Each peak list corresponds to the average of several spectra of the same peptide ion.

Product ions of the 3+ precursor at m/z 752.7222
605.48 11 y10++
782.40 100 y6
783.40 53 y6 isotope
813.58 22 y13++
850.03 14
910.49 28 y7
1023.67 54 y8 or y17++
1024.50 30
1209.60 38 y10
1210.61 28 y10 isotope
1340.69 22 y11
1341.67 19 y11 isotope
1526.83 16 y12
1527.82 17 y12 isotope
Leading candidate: LPADYAVWMGEIKPLSYFR - fairly high, 90%
PTMs: none | Formula: C108H158N24O27S | Calculated mass: 2255.1449 Da | Backbone bonds with an ion: 6 of 18 | Residues the ladder does not order: L1-A6, G10-I12, P14-R19

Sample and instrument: Sampled organism(s): Zea mays. The fragments were produced by HCD. The fragment scans are low resolution (about ±0.5 m/z).